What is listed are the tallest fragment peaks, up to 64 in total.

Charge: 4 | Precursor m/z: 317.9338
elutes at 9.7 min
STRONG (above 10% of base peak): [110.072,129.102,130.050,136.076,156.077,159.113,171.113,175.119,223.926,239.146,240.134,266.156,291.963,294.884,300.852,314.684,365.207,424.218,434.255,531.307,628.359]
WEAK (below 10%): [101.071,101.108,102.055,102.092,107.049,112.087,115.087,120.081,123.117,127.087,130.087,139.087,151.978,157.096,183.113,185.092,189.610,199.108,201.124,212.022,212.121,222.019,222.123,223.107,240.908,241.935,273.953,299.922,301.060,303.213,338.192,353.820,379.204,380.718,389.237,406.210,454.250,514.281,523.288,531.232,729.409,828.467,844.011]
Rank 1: QKPSVTPPMKR
Confidence: very strong
PTMs: none | Formula: C55H97N17O15S | Explained intensity: 48% | Cleavages seen: 7 of 10
Assignments: y_1+ at 175.12 | y_2+ at 303.21 | y_3+ at 434.26 | y_4+ at 531.31 | y_4++ at 266.16 | y_5+ at 628.36 | y_5++ at 314.68 | y_6+ at 729.41 | y_6++ at 365.21 | y_9+++ at 338.19 | y_4-NH3+ at 514.28 | b_2-NH3+ at 240.13 | b_4-NH3+ at 424.22 | b_4-H2O++ at 212.12 | b_5-NH3+ at 523.29 | a_1+ at 101.07 | PS-CO internal at 157.10 | TP-CO internal at 171.11 | VT-H2O internal at 183.11 | PS internal at 185.09 | TP internal at 199.11 | VT internal at 201.12 | PPMK internal at 454.25 | imm K at 101.11 | imm R-NH3 at 112.09

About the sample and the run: Species of origin: Homo sapiens. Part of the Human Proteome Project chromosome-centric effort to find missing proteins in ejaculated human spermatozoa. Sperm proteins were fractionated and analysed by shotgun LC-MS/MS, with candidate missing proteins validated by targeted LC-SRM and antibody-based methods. Experimental condition: material: ejaculated spermatozoa. For digestion, trypsin was used. MS/MS fragmentation: HCD.